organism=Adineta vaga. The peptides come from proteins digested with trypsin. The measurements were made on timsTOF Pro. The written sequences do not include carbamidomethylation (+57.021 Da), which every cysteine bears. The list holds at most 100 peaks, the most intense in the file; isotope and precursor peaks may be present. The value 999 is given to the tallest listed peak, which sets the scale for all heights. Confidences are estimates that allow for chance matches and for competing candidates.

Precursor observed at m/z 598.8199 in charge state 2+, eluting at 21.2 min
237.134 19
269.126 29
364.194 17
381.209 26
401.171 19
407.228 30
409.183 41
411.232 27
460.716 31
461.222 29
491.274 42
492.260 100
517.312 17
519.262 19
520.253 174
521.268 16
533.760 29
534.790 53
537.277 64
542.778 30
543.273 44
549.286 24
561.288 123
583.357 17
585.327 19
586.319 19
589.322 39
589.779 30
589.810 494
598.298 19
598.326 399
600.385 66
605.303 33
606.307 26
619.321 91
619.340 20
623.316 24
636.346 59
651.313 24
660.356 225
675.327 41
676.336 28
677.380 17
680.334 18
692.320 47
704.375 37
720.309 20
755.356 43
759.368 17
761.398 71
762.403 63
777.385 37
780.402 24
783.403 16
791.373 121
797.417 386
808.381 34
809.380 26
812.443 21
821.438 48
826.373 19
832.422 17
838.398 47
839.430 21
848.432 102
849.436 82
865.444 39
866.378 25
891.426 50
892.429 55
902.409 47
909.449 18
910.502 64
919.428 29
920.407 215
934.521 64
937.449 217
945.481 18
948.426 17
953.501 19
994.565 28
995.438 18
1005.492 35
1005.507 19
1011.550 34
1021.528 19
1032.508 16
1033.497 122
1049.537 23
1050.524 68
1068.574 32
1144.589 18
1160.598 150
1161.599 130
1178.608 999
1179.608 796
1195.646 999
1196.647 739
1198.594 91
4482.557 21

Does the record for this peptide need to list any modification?
None to report.

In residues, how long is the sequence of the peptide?
The peptide has 11 residues.

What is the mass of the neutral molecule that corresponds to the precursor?
The value is 1195.625 Da, the product of (m/z − 1.00728) and 2.

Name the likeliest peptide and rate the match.
QGTLHVGDEIK (confidence 99%)

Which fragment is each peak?
269.126 = b3-H2O, 409.183 = HVGD internal, 520.253 = b5-NH3, 534.790 = y10^2, 537.277 = b5, 543.273 = y5-H2O, 561.288 = y5, 589.810 = precursor-H2O^2, 619.321 = b6-NH3, 636.346 = b6, 660.356 = y6, 791.373 = b8-NH3, 797.417 = y7, 909.449 = a9, 910.502 = y8, 919.428 = b9-H2O, 920.407 = b9-NH3, 937.449 = b9, 1011.550 = y9, 1032.508 = b10-H2O, 1033.497 = b10-NH3, 1050.524 = b10, 1068.574 = y10